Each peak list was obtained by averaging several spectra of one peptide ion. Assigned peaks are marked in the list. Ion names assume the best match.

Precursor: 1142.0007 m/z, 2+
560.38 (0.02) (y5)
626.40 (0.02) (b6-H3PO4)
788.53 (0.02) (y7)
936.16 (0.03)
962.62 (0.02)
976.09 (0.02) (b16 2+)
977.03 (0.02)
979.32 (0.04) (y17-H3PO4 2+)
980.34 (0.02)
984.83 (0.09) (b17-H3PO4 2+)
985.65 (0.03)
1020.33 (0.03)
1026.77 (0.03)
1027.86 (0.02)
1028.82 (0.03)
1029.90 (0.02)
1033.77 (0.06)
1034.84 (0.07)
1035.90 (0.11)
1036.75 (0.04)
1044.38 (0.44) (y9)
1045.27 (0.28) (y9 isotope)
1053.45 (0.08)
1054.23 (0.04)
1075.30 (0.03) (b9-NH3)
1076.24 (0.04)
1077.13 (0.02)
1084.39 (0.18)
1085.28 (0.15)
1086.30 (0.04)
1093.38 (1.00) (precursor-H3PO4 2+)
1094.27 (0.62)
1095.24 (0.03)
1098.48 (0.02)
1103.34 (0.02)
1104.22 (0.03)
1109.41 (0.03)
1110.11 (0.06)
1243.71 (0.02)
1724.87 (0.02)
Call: (ac)-ADS(ph)IKSSNS(ph)FQKLDNIDAK 25% or (ac)-ADS(ph)IKSS(ph)NSFQKLDNIDAK 20% or (ac)-ADSIKS(ph)SNS(ph)FQKLDNIDAK 20% or (ac)-ADSIKS(ph)S(ph)NSFQKLDNIDAK 15%

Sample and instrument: Species: Plasmodium falciparum. Frag. method: CID. Expect fragment mass errors of up to 0.5 m/z.